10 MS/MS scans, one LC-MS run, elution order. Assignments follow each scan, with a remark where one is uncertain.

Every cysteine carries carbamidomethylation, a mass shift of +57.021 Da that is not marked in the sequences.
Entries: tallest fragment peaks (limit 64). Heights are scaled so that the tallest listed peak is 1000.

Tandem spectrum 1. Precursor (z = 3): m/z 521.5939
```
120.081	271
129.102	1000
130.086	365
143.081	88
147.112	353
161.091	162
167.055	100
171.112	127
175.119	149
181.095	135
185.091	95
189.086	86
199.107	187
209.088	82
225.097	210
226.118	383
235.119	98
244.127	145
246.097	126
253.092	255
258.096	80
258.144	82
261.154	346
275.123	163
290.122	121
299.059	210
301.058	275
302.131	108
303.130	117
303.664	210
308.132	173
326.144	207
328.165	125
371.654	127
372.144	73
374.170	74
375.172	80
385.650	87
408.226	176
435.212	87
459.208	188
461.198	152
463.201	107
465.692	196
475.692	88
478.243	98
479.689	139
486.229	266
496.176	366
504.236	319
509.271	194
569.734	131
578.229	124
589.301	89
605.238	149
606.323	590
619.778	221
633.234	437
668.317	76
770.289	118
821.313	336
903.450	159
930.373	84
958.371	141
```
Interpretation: AGVETTTPSKQSN(+0.98)NK
Chance of being right: 40%
Also possible: AGVETTTPSKQ(+0.98)SNNK - 10%
These differ only in where the modification sits.
Assigned peaks, assuming the first: 147.11 [y(1)]; 261.15 [y(2)]; 903.45 [y(8)]; 668.32 [y(12)(2+)]; 129.10 [y(1)-18]; 130.09 [y(1)-17]; 244.13 [y(2)-17]; 478.24 [b(10)-17(2+)]

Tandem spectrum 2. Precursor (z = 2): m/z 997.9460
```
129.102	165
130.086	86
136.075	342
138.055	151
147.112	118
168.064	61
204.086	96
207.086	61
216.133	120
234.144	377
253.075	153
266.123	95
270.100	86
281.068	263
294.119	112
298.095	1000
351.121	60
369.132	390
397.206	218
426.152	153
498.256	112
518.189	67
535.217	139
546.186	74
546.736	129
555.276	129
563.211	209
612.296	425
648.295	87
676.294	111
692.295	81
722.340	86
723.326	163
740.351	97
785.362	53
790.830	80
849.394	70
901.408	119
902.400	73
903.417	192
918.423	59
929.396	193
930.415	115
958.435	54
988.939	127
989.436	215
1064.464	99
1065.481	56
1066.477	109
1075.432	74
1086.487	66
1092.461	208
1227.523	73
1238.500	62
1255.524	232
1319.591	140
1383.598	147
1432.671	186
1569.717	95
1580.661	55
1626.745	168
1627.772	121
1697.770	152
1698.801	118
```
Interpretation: CHAGHLN(-17.03)GVYYQGGTYSK
Chance of being right: 70%
Assigned peaks: 147.11 [y(1)]; 234.14 [y(2)]; 397.21 [y(3)]; 498.26 [y(4)]; 555.28 [y(5)]; 612.30 [y(6)]; 740.35 [y(7)]; 903.42 [y(8)]; 1066.48 [y(9)]; 1319.59 [y(12)]; 1432.67 [y(13)]; 1569.72 [y(14)]; 785.36 [y(14)(2+)]; 1626.75 [y(15)]; 1697.77 [y(16)]; 849.39 [y(16)(2+)]; 298.10 [b(2)]; 369.13 [b(3)]; 426.15 [b(4)]; 563.21 [b(5)]; 676.29 [b(6)]; 929.40 [b(9)]; 1092.46 [b(10)]; 546.74 [b(10)(2+)]; 1255.52 [b(11)]; 692.30 [b(12)(2+)]; 129.10 [y(1)-18]; 130.09 [y(1)-17]; 216.13 [y(2)-18]; 722.34 [y(7)-18]; 723.33 [y(7)-17]; 351.12 [b(3)-18]; 1075.43 [b(10)-17]; 1238.50 [b(11)-17]; 1580.66 [b(15)-18]; 790.83 [b(15)-18(2+)]; 270.10 [a(2)]; 535.22 [a(5)]; 901.41 [a(9)]; 1064.46 [a(10)]; 1227.52 [a(11)]; 988.94 [precursor-18(2+)]; 266.12 [int. HAG]; 136.08 [imm(Y)]; 989.44 [precursor-18(2+) 13C]

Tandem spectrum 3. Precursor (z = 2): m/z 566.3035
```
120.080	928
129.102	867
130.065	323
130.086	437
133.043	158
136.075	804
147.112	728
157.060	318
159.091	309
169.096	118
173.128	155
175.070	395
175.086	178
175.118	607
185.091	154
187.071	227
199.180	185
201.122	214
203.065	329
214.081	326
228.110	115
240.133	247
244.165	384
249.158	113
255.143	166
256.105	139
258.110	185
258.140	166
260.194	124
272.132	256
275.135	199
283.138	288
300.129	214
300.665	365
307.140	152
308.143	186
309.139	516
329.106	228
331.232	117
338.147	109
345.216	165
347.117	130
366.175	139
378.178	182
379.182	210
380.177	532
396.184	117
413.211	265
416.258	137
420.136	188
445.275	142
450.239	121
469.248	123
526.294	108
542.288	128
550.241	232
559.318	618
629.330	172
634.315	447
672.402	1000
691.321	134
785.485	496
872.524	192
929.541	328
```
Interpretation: SS(+27.99)GSLLNNAIK
Chance of being right: 25%
Also possible: S(+27.99)SGSLLNNAIK - 25%; SSGS(+27.99)LLNNAIK - 25%; (+27.99)-SSGSLLNNAIK - 15%
These differ only in where the modification sits.
Assigned peaks, assuming the first: 147.11 [y(1)]; 260.19 [y(2)]; 331.23 [y(3)]; 445.28 [y(4)]; 559.32 [y(5)]; 672.40 [y(6)]; 785.49 [y(7)]; 872.52 [y(8)]; 929.54 [y(9)]; 203.07 [b(2)]; 347.12 [b(4)]; 129.10 [y(1)-18]; 130.09 [y(1)-17]; 542.29 [y(5)-17]; 329.11 [b(4)-18]; 175.07 [a(2)]; 300.13 [int. NNA]; 413.21 [int. LNNA]

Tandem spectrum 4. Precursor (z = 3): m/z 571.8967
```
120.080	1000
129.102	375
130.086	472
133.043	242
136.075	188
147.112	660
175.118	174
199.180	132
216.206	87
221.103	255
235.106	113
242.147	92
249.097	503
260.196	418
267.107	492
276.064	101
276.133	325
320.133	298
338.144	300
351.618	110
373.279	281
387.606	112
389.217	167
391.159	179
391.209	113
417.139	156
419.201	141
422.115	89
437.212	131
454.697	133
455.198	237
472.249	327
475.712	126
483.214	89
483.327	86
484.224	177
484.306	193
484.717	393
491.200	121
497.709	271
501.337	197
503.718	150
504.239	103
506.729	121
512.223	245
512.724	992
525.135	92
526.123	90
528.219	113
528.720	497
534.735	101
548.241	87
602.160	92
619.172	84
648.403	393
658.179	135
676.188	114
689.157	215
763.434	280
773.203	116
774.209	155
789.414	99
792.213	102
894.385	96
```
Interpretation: EHAVEGDCDFQLLK, carrying an iron(III) ion in place of three protons (+52.911 Da) at an undetermined site
Chance of being right: 90%
Assigned peaks: 147.11 [y(1)]; 260.20 [y(2)]; 373.28 [y(3)]; 501.34 [y(4)]; 648.40 [y(5)]; 763.43 [y(6)]; 267.11 [b(2)]; 338.14 [b(3)]; 437.21 [b(4)]; 676.19 [b(6)]; 129.10 [y(1)-18]; 130.09 [y(1)-17]; 483.33 [y(4)-18]; 484.31 [y(4)-17]; 249.10 [b(2)-18]; 320.13 [b(3)-18]; 419.20 [b(4)-18]; 658.18 [b(6)-18]; 773.20 [b(7)-18]; 242.15 [int. QL]; 276.06 [int. DC]; 276.13 [int. FQ]; 389.22 [int. FQL]; 391.16 [int. DFQ]; 504.24 [int. DFQL]; 120.08 [imm(F)]; 133.04 [imm(C(cam))]

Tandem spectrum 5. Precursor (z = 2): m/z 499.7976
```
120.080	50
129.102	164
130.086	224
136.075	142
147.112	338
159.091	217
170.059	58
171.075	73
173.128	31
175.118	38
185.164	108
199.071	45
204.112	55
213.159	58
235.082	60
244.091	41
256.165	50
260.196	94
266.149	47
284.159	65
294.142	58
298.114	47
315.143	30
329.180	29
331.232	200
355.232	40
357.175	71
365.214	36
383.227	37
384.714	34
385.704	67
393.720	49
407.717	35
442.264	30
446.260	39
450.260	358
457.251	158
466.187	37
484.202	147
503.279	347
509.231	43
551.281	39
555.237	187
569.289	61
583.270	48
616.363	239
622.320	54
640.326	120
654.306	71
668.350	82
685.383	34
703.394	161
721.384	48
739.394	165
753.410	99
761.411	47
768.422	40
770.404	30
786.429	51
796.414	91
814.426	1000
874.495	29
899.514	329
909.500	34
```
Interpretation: VLT(-18.01)SLGDAIK
Chance of being right: 85%
Mods: dehydration on T3
Bond coverage: 9 of 9
Assigned peaks: 147.11 [y(1)]; 260.20 [y(2)]; 331.23 [y(3)]; 446.26 [y(4)]; 503.28 [y(5)]; 616.36 [y(6)]; 703.39 [y(7)]; 786.43 [y(8)]; 393.72 [y(8)(2+)]; 899.51 [y(9)]; 450.26 [y(9)(2+)]; 213.16 [b(2)]; 383.23 [b(4)]; 739.39 [b(8)]; 129.10 [y(1)-18]; 130.09 [y(1)-17]; 685.38 [y(7)-18]; 768.42 [y(8)-18]; 384.71 [y(8)-18(2+)]; 365.21 [b(4)-18]; 721.38 [b(8)-18]; 185.16 [a(2)]; 355.23 [a(4)]; 171.08 [int. T(-18.01)S]; 244.09 [int. GDA]; 266.15 [int. LT(-18.01)S-18]; 284.16 [int. LT(-18.01)S]; 357.18 [int. LGDA]

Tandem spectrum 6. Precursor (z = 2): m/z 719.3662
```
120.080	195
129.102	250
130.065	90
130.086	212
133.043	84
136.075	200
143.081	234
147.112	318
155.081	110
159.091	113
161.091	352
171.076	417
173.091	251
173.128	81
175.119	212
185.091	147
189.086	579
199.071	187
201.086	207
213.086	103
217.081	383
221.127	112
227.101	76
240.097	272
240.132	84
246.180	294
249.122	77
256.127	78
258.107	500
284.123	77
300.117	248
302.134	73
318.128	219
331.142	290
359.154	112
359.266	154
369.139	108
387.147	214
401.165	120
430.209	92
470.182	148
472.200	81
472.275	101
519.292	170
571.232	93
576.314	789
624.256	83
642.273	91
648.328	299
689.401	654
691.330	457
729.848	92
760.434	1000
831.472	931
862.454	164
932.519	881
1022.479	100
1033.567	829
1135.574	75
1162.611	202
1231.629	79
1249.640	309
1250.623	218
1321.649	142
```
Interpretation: no peptide assigned

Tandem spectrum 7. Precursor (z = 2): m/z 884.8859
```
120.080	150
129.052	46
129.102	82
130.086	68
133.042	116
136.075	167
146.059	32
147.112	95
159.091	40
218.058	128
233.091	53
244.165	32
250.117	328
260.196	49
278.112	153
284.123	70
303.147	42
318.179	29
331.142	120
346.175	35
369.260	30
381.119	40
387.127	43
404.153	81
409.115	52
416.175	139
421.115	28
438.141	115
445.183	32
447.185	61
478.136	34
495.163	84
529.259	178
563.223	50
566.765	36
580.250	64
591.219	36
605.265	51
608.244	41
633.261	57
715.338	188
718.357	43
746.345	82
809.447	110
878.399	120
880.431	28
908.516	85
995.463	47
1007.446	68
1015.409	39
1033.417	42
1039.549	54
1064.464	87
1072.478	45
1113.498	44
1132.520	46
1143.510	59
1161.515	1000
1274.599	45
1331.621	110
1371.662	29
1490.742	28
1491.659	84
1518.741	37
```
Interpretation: NYCGLPGEYWLGN(-17.03)DK
Chance of being right: 70%
Assigned peaks: 147.11 [y(1)]; 416.18 [y(4)]; 529.26 [y(5)]; 715.34 [y(6)]; 878.40 [y(7)]; 1007.45 [y(8)]; 1064.46 [y(9)]; 1161.52 [y(10)]; 1274.60 [y(11)]; 1331.62 [y(12)]; 1491.66 [y(13)]; 278.11 [b(2)]; 438.14 [b(3)]; 495.16 [b(4)]; 608.24 [b(5)]; 129.10 [y(1)-18]; 130.09 [y(1)-17]; 1143.51 [y(10)-18]; 421.12 [b(3)-17]; 478.14 [b(4)-17]; 591.22 [b(5)-17]; 250.12 [a(2)]; 580.25 [a(5)]; 218.06 [int. CG]; 284.12 [int. PGE]; 331.14 [int. CGL]; 381.12 [int. YCG]; 447.19 [int. PGEY]; 633.26 [int. PGEYW]; 746.35 [int. PGEYWL]; 133.04 [imm(C(cam))]; 136.08 [imm(Y)]; 159.09 [imm(W)]

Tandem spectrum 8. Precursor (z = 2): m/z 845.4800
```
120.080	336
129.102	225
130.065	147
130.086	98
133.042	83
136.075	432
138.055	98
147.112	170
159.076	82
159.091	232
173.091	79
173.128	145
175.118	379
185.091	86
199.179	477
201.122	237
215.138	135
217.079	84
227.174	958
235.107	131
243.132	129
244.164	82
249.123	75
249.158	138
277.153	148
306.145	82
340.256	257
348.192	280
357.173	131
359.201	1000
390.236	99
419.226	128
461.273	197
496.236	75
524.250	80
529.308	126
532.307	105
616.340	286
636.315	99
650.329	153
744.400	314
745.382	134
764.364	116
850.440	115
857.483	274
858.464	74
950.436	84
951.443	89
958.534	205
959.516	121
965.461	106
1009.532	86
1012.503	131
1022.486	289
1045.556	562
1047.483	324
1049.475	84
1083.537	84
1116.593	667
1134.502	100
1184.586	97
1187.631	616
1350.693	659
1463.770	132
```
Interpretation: unidentified

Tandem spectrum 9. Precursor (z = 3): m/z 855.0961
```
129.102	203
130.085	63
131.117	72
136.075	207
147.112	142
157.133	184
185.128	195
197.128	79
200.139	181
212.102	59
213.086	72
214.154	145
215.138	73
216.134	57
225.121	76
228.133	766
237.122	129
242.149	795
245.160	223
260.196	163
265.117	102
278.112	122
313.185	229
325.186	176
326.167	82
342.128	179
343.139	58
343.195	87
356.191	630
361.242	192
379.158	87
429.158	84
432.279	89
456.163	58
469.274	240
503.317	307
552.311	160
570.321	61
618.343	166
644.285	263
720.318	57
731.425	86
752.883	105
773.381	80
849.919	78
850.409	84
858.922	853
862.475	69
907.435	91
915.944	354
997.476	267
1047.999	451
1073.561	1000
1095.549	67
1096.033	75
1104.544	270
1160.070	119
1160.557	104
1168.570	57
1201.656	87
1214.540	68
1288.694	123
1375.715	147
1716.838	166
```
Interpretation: (+43.01)-AIQLTYNPDESSKPNMIDAATLK
Chance of being right: 85%
Mods: carbamylation on the N-terminus
Bond coverage: 18 of 22
Assigned peaks: 147.11 [y(1)]; 260.20 [y(2)]; 361.24 [y(3)]; 432.28 [y(4)]; 503.32 [y(5)]; 618.34 [y(6)]; 731.43 [y(7)]; 1073.56 [y(10)]; 1201.66 [y(11)]; 1288.69 [y(12)]; 1375.72 [y(13)]; 752.88 [y(14)(2+)]; 1716.84 [y(16)]; 858.92 [y(16)(2+)]; 915.94 [y(17)(2+)]; 997.48 [y(18)(2+)]; 1048.00 [y(19)(2+)]; 1104.54 [y(20)(2+)]; 1168.57 [y(21)(2+)]; 228.13 [b(2)]; 356.19 [b(3)]; 469.27 [b(4)]; 570.32 [b(5)]; 129.10 [y(1)-18]; 130.09 [y(1)-17]; 849.92 [y(16)-18(2+)]; 850.41 [y(16)-17(2+)]; 907.44 [y(17)-17(2+)]; 1096.03 [y(20)-17(2+)]; 552.31 [b(5)-18]; 200.14 [a(2)]; 197.13 [int. LT-18]; 212.10 [int. NP]; 213.09 [int. PD]; 214.15 [int. IQ-28]; 215.14 [int. LT]; 216.13 [int. SK]; 237.12 [int. TY-28]; 242.15 [int. IQ]; 265.12 [int. TY]; 278.11 [int. YN]; 313.19 [int. SKP]; 325.19 [int. QLT-18]; 342.13 [int. PDE]; 343.14 [int. PNM]; 343.20 [int. QLT]; 379.16 [int. TYN]; 429.16 [int. PDES]; 644.29 [int. PDESSK]; 136.08 [imm(Y)]

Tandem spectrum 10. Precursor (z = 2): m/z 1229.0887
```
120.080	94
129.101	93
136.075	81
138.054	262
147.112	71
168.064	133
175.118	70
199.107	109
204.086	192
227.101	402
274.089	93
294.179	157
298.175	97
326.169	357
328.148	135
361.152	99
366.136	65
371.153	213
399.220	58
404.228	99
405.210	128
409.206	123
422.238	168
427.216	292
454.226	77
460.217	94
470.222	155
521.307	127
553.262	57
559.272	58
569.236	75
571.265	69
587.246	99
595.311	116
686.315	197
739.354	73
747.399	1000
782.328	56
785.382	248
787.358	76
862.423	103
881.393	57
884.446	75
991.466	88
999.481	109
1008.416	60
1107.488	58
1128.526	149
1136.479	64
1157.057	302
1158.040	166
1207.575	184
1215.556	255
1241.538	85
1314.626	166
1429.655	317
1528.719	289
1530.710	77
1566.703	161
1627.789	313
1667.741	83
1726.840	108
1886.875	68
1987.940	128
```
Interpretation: (+43.01)-TPEVTCVVVDVSHEDPEVQFK
Chance of being right: 85%
Mods: carbamylation on the N-terminus
Bond coverage: 18 of 20
Assigned peaks: 147.11 [y(1)]; 294.18 [y(2)]; 422.24 [y(3)]; 521.31 [y(4)]; 747.40 [y(6)]; 862.42 [y(7)]; 991.47 [y(8)]; 1128.53 [y(9)]; 1215.56 [y(10)]; 1314.63 [y(11)]; 1429.66 [y(12)]; 1528.72 [y(13)]; 1627.79 [y(14)]; 1726.84 [y(15)]; 1886.88 [y(16)]; 1987.94 [y(17)]; 1157.06 [y(20)(2+)]; 371.15 [b(3)]; 470.22 [b(4)]; 571.27 [b(5)]; 129.10 [y(1)-18]; 404.23 [y(3)-18]; 405.21 [y(3)-17]; 553.26 [b(5)-18]; 199.11 [int. PE-28]; 227.10 [int. PE]; 326.17 [int. PEV]; 361.15 [int. VTC]; 427.22 [int. PEVT]; 454.23 [int. PEVQ]; 460.22 [int. VTCV]; 587.25 [int. PEVTC]; 686.32 [int. PEVTCV]; 120.08 [imm(F)]

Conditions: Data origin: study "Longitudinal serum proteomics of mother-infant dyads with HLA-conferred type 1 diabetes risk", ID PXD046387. The sample was sourced from Homo sapiens. Conditions of this sample: material: cord blood serum; clinical group: HLA-conferred type 1 diabetes risk; time: birth. Enzymatic digestion was performed using trypsin. Fragment spectra were generated by HCD and measured on Q Exactive HF.